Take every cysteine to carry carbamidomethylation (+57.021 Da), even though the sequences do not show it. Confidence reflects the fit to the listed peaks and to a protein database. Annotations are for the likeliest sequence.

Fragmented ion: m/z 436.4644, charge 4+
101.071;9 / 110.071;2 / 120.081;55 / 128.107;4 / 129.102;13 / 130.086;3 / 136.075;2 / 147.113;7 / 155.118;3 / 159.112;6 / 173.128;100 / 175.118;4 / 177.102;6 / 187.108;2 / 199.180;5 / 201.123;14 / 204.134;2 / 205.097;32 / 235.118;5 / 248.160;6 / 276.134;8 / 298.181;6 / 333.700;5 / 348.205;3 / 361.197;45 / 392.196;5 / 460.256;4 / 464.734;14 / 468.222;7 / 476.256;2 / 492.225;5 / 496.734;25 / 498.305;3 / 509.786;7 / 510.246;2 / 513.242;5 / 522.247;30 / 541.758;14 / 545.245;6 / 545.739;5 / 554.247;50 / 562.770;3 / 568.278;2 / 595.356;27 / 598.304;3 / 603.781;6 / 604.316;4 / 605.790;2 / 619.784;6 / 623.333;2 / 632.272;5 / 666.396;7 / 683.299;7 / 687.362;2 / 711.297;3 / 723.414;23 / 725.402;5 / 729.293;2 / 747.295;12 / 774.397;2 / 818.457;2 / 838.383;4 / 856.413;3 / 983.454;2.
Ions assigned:
mz,ion
147.113,y1
204.134,y2
392.196,y4
856.413,b7
562.770,b10^2+
619.784,b11^2+
129.102,y1-H2O
130.086,y1-NH3
187.108,y2-NH3
838.383,b7-H2O
468.222,b8-H2O^2+
496.734,b9-H2O^2+
554.247,b10-NH3^2+
101.071,a1
110.071,immonium H
120.081,immonium F
Likeliest peptide: QRGTEFHPGNNIGMGK
ID confidence: fairly high
Error: -1.9 ppm
Bond coverage: 6 of 15
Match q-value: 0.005
Organism: Bacteroides intestinalis
Precursor neutral mass: 1741.828 Da
Further peaks fit a co-eluting peptide: FGAPHITK [z=2] - b2 205.097, y2 248.160, b3 276.134, y4 498.305, b5 510.246, y5 595.356, b6 623.333, y6 666.396, y7 723.414

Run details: The digestion used trypsin. Spectra were recorded on Orbitrap Exploris 480 using HCD fragmentation.